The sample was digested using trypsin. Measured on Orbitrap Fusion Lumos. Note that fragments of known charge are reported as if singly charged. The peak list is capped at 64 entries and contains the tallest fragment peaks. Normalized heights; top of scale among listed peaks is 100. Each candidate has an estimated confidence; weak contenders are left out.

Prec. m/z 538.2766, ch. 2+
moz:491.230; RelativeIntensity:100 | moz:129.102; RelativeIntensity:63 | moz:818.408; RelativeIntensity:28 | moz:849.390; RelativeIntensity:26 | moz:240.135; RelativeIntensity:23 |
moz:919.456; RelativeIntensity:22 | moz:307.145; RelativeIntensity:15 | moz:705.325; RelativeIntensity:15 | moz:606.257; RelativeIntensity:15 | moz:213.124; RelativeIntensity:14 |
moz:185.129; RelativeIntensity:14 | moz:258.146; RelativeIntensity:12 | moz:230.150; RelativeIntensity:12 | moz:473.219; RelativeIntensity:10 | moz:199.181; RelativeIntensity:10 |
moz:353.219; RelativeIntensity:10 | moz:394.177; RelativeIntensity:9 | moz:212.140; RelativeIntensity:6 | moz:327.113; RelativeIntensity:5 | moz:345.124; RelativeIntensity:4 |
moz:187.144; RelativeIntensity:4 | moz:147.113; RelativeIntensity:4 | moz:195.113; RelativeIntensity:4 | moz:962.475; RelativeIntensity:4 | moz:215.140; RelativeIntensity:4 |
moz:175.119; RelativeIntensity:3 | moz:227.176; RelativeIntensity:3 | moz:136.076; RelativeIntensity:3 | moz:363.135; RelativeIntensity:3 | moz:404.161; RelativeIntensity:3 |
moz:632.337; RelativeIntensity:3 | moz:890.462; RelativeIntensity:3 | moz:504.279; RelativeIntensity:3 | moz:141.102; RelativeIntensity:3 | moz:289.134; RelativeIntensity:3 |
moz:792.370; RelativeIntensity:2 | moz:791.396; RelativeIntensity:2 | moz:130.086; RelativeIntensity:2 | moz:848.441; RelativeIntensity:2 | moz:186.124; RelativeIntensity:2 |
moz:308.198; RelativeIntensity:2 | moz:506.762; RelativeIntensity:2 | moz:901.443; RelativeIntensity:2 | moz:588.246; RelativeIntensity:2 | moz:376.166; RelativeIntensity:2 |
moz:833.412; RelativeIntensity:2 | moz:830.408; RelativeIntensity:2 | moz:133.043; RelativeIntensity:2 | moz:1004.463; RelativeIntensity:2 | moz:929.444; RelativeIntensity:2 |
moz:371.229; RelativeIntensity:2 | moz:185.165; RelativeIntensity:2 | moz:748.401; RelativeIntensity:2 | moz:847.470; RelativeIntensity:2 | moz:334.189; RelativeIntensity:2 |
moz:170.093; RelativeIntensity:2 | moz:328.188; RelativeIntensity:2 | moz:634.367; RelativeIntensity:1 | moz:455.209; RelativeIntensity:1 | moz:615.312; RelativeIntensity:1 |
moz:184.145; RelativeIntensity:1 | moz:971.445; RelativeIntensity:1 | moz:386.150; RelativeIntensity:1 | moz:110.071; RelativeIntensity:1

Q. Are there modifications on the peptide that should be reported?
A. Yes, as follows: carbamidomethylation on the N-terminus and carbamidomethylation on C8.

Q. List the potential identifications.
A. [+57.0215]-VTLVDPSC[+57.0215]K
Certainty: strong

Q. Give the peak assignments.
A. a1+ at 129.102 | y1-NH3+ at 130.086 | imm(C(cam)) at 133.043 | y1+ at 147.113 | int TL-CO at 187.144 | int TL at 215.140 | a2+ at 230.150 | b2-H2O+ at 240.135 | b2+ at 258.146 | y2-H2O+ at 289.134 | y2+ at 307.145 | int PSC[+57.0215]-H2O at 327.113 | int LVD at 328.188 | int PSC[+57.0215] at 345.124 | b3-H2O+ at 353.219 | b3+ at 371.229 | y3-H2O+ at 376.166 | y3+ at 394.177 | y4-H2O+ at 473.219 | y4+ at 491.230 | y5-H2O+ at 588.246 | y5+ at 606.257 | y6+ at 705.325 | y7+ at 818.408 | y8-H2O+ at 901.443 | y8+ at 919.456 | b8+ at 929.444